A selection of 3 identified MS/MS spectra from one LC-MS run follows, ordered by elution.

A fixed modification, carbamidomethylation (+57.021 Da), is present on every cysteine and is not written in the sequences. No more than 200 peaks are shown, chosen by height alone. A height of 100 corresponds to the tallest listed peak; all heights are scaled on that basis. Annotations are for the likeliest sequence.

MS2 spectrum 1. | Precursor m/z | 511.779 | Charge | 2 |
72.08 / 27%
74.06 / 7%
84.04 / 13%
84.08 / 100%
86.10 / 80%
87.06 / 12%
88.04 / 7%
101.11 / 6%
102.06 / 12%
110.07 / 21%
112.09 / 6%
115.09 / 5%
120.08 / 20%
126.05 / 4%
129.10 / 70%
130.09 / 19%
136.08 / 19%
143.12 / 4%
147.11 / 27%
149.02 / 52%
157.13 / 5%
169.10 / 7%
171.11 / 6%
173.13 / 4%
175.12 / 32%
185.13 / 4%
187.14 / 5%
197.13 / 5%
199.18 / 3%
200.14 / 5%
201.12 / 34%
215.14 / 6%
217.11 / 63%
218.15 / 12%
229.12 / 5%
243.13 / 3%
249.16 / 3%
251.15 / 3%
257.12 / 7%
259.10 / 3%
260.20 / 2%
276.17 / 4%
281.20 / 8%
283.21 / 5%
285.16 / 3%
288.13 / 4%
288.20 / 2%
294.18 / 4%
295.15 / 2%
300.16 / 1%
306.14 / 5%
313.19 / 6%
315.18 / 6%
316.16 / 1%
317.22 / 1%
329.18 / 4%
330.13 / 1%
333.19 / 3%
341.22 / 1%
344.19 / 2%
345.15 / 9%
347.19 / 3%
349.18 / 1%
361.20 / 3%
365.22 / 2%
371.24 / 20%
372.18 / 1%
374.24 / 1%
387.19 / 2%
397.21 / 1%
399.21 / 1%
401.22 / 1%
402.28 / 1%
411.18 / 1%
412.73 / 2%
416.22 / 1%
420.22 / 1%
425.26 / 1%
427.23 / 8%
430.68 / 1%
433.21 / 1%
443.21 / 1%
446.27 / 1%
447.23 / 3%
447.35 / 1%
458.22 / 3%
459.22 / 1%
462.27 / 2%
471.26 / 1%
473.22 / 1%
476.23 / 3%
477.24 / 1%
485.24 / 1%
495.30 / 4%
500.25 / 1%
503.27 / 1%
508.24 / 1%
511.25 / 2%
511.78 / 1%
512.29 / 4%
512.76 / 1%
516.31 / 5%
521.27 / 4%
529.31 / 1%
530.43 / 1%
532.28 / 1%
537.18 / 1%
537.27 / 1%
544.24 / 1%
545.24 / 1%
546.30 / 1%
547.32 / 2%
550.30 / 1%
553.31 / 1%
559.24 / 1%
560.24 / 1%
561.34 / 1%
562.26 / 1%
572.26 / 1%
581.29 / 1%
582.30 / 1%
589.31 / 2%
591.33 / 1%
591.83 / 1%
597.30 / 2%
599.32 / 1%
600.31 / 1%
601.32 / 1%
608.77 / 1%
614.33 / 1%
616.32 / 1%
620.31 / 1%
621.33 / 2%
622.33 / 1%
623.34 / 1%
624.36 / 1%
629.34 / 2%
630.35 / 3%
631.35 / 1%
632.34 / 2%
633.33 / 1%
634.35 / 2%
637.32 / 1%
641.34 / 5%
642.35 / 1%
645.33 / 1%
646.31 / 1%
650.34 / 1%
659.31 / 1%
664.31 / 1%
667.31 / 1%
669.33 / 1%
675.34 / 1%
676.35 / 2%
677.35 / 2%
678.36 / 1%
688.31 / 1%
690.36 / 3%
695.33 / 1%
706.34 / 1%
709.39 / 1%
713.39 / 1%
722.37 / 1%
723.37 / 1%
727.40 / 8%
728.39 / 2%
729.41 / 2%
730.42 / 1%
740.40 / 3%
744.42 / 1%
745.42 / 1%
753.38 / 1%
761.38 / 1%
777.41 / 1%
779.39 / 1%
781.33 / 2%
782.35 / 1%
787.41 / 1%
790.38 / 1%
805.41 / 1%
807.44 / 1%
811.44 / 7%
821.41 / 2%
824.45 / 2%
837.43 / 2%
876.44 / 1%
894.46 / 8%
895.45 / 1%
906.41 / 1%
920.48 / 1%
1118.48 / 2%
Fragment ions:
84.04 → E-H2O immonium
84.08 → K-NH3 immonium
86.10 → L/I immonium
101.11 → a1
102.06 → E immonium
120.08 → F immonium
129.10 → y1-H2O
130.09 → y1-NH3
147.11 → y1
200.14 → y2-H2O
201.12 → y2-NH3
218.15 → y2
276.17 → b2
288.13 → int. FSA-H2O
306.14 → int. FSA
329.18 → y3-H2O
347.19 → y3
416.22 → b4-H2O
443.21 → int. AEIE
511.78 → prec++
777.41 → a7
805.41 → b7
876.44 → b8
894.46 → y8
Call: KFSAEIEAK
Conf.: 90%
Close rivals: KFSAIEEAK (prob. 10%)
Cleavages seen: 5 of 8 | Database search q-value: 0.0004 | Organism: Schistosoma mansoni | Measured neutral mass: 1021.543 Da

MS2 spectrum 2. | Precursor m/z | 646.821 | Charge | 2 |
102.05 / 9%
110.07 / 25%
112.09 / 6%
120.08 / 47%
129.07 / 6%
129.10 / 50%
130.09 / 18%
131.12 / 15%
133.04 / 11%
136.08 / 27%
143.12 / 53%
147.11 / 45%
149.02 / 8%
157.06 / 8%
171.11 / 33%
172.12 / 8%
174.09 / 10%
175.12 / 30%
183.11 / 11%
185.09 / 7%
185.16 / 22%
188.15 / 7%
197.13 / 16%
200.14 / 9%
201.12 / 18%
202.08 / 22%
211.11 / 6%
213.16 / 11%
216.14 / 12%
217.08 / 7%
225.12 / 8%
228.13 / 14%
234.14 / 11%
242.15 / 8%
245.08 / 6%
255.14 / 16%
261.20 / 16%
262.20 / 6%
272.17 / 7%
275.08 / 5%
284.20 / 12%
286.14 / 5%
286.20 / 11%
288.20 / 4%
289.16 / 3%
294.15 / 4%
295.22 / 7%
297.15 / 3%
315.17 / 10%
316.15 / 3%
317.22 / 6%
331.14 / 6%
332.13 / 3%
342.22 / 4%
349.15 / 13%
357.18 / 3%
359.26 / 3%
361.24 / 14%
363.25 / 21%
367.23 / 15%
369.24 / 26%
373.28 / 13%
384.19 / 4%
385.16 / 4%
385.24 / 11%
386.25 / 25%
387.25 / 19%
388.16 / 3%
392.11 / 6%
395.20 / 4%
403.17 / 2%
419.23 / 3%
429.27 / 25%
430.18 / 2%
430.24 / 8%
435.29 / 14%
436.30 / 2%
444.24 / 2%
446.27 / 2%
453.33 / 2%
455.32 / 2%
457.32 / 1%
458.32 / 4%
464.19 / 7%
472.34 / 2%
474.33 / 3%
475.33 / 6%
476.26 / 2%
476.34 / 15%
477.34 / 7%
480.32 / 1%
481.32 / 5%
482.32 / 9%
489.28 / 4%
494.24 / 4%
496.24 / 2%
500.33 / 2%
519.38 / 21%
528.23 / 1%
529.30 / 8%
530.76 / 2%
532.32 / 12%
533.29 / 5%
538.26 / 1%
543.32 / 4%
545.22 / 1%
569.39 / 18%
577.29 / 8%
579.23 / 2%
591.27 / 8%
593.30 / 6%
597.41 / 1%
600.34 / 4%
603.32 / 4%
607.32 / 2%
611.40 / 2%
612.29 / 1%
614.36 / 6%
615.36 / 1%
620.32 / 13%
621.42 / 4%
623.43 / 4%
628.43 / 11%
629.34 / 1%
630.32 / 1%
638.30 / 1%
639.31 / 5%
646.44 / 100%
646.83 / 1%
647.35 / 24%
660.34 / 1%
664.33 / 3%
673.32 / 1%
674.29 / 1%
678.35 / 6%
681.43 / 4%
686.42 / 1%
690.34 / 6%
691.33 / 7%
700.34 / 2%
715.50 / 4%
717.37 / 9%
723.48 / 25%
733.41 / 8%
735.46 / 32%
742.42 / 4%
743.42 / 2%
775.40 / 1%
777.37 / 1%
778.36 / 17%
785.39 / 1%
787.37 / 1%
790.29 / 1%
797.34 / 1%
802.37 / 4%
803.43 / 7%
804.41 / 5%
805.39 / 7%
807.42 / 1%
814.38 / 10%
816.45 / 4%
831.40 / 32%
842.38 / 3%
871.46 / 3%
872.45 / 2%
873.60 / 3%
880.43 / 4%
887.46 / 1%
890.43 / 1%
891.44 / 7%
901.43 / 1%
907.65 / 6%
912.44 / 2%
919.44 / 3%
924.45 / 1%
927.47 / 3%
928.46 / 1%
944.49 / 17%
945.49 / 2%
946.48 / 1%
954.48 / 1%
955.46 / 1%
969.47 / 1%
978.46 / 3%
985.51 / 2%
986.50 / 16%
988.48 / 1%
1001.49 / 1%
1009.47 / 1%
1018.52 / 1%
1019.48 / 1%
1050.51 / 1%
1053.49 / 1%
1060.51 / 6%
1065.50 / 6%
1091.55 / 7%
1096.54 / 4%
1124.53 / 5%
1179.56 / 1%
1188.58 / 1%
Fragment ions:
112.09 → R-NH3 immonium
120.08 → F immonium
174.09 → a2
175.12 → y1
202.08 → b2
289.16 → y2
331.14 → b3-H2O
332.13 → b3-NH3
349.15 → b3
489.28 → y4
603.32 → y5
638.30 → prec-NH3++
700.34 → y6-NH3
717.37 → y6
814.38 → y7-NH3
831.40 → y7
927.47 → y8-NH3
944.49 → y8
1091.55 → y9
Call: NSFINNNSINR
Conf.: 99%
Cleavages seen: 8 of 10 | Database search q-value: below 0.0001 | Organism: Schistosoma mansoni | Measured neutral mass: 1291.627 Da

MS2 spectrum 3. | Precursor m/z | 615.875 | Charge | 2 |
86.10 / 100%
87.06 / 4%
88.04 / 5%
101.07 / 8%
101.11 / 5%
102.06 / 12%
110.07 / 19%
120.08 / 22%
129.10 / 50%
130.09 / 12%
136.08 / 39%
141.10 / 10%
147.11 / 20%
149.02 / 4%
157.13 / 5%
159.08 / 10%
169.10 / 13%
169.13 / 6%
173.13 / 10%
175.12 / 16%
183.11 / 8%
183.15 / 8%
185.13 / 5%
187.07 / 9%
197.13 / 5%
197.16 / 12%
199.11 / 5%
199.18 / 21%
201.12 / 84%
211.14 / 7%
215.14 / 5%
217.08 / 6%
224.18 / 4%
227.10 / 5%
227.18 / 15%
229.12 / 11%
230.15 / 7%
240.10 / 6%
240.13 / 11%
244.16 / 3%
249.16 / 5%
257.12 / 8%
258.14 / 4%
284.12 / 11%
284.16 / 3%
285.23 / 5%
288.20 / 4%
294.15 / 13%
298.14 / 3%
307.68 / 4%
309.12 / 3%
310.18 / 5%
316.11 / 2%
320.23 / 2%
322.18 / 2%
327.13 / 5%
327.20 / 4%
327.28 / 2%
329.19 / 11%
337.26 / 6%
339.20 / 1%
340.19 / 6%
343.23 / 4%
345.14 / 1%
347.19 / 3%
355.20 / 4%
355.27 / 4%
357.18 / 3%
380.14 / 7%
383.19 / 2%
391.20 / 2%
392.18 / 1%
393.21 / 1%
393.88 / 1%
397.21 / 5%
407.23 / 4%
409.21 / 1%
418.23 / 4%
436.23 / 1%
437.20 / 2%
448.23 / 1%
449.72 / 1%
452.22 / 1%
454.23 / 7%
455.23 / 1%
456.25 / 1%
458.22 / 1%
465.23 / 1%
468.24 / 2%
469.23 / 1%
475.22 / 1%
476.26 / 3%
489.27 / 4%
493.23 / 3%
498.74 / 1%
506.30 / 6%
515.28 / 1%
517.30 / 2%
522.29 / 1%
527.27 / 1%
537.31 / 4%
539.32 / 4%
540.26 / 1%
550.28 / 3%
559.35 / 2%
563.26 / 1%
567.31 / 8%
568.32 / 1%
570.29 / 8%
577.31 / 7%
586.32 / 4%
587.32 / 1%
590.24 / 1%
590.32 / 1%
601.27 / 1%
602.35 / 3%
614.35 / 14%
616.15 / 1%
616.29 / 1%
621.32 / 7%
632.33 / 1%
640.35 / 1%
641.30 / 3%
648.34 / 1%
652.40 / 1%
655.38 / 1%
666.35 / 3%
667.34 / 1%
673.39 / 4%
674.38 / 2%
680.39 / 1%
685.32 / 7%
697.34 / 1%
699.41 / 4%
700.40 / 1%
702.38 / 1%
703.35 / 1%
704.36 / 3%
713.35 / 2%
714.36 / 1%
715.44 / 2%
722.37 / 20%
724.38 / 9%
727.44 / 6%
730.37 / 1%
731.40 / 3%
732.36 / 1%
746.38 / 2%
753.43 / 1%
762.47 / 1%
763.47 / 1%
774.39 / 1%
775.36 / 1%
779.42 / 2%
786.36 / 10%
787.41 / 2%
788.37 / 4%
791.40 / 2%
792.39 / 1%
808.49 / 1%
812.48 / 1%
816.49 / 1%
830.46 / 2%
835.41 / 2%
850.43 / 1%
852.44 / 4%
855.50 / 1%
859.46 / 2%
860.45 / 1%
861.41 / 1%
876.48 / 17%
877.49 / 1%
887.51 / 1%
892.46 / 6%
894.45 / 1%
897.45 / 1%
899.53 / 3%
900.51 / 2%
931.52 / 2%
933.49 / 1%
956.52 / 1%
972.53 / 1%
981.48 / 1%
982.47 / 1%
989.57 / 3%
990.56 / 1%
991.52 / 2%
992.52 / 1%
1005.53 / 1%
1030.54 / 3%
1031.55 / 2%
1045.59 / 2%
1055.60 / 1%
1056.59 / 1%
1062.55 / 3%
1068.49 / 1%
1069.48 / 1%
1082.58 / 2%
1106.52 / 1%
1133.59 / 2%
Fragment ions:
86.10 → L/I immonium
87.06 → N immonium
101.11 → a1
102.06 → E immonium
129.10 → y1-H2O
130.09 → y1-NH3
136.08 → Y immonium
147.11 → y1
224.18 → b2-H2O
310.18 → y2
327.28 → a3
337.26 → b3-H2O
340.19 → int. PLE
355.27 → b3
357.18 → int. LEN
391.20 → int. NLY
454.23 → int. PLEN
455.23 → int. PLEN M+1
537.31 → y4
567.31 → int. PLENL
568.32 → int. PLENL M+1
666.35 → y5
730.37 → int. PLENLY
808.49 → b7
876.48 → y7
877.49 → y7 M+1
972.53 → y8-NH3
989.57 → y8
Call: KLLPLENLYK
Conf.: 99%
Cleavages seen: 7 of 9 | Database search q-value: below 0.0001 | Organism: Schistosoma mansoni | Measured neutral mass: 1229.735 Da

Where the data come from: The sample was sourced from Schistosoma mansoni. Conditions of this sample: material: male posterior third (back end); time: adult, 45 days after mouse infection; sex: male. Digestion of the proteins employed trypsin.